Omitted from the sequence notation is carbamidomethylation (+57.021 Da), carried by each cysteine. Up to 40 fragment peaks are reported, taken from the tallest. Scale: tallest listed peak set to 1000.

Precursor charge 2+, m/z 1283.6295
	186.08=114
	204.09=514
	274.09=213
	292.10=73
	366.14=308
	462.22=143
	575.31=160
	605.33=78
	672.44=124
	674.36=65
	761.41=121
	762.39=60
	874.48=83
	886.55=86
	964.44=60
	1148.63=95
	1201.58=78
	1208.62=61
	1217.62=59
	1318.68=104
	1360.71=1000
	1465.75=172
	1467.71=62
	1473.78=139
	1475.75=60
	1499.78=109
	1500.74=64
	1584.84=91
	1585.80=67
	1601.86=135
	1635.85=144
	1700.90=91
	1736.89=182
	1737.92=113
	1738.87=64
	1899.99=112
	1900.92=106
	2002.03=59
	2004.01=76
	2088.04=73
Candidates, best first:
  Q(deam)SMTLSSEVQIPDFDVDLGTILR picked at isotope +1 - 80%
  none of these - 20%
Annotated peaks:
	186.08=114 (?)
	204.09=514 (?)
	274.09=213 (?)
	292.10=73 (?)
	366.14=308 (?)
	462.22=143 (?)
	575.31=160 (?)
	605.33=78 (?)
	672.44=124 (y6)
	674.36=65 (?)
	761.41=121 (?)
	762.39=60 (?)
	874.48=83 (?)
	886.55=86 (y8)
	964.44=60 (b9)
	1148.63=95 (y10)
	1201.58=78 (?)
	1208.62=61 (?)
	1217.62=59 (?)
	1318.68=104 (?)
	1360.71=1000 (y12)
	1465.75=172 (?)
	1467.71=62 (?)
	1473.78=139 (y13)
	1475.75=60 (?)
	1499.78=109 (?)
	1500.74=64 (?)
	1584.84=91 (y14-NH3)
	1585.80=67 (?)
	1601.86=135 (y14)
	1635.85=144 (?)
	1700.90=91 (y15)
	1736.89=182 (?)
	1737.92=113 (?)
	1738.87=64 (?)
	1899.99=112 (y17-NH3)
	1900.92=106 (?)
	2002.03=59 (?)
	2004.01=76 (y18)
	2088.04=73 (?)

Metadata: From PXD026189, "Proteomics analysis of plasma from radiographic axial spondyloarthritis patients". The sample was sourced from Homo sapiens. Sample details: material: depleted plasma; treatment: adalimumab; clinical group: axial spondyloarthritis, non-responder. For digestion, trypsin was used. Spectrometer: Q Exactive HF.